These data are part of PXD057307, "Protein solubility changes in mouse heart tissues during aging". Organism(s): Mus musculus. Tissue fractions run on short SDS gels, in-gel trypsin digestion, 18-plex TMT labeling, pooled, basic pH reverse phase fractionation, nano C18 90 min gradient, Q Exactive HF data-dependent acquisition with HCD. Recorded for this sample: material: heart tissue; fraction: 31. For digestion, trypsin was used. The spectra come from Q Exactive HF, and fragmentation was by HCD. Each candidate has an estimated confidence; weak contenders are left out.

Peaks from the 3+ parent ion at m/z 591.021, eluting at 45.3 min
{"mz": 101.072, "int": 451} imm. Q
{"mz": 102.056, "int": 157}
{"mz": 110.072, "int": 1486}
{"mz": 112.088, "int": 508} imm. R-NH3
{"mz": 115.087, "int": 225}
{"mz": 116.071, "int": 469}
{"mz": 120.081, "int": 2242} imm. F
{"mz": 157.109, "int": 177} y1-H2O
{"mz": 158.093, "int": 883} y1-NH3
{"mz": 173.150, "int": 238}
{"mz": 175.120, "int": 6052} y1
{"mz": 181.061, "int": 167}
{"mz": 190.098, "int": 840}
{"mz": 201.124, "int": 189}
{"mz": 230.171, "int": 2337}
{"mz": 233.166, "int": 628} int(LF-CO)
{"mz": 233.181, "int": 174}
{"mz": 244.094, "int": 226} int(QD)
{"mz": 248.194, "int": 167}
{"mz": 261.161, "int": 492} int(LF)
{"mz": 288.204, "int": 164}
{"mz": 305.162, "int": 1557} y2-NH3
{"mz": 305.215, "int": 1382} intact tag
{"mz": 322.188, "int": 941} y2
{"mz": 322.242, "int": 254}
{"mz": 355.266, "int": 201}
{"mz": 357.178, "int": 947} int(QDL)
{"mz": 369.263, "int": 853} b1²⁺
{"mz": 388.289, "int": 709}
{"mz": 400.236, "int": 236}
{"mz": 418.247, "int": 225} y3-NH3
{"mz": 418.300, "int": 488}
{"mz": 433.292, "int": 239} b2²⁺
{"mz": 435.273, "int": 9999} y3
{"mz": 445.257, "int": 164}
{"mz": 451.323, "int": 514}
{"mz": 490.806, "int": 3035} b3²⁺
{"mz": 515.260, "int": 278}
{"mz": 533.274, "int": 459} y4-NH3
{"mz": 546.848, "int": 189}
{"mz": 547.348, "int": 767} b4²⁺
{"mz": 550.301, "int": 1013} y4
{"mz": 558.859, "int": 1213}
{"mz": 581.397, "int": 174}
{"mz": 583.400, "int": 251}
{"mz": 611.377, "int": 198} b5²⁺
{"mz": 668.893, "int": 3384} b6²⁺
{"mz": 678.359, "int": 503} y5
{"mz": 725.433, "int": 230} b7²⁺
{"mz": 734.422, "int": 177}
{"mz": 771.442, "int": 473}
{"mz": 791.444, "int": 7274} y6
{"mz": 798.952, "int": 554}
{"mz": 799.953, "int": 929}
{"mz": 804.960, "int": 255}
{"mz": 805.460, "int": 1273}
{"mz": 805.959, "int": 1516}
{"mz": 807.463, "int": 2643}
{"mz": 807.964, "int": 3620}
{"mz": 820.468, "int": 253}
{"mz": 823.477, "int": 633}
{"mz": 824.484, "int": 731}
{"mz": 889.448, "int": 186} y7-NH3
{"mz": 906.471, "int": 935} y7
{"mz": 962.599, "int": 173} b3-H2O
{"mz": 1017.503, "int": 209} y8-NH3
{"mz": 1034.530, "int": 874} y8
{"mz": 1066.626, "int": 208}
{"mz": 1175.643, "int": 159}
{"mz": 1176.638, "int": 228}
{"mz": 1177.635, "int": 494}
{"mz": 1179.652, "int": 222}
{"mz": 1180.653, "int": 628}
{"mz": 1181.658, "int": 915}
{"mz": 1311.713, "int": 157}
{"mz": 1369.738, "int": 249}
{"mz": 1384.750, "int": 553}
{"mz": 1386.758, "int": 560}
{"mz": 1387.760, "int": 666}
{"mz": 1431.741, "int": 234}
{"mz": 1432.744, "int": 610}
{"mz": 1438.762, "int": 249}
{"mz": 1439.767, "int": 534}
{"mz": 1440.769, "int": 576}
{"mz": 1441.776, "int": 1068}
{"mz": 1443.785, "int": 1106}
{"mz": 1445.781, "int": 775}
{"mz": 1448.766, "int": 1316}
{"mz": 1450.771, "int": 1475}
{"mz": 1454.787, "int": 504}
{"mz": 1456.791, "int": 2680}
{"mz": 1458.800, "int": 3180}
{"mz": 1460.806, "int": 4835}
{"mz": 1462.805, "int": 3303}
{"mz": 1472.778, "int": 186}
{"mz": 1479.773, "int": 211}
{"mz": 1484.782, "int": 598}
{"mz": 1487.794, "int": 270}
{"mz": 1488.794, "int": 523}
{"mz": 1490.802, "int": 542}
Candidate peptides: {"(tmtpro)-K(tmtpro)QDLQDLFR": "almost certain, 99%"}
Modified residues: a TMTpro tag on the N-terminus and a TMTpro tag on K1
Molecular formula: C67[13C]14H133N17[15N]4O22
Calculated monoisotopic mass: 1770.0285 Da
Bonds covered: 8 of 8
Residues whose order the peaks leave open: none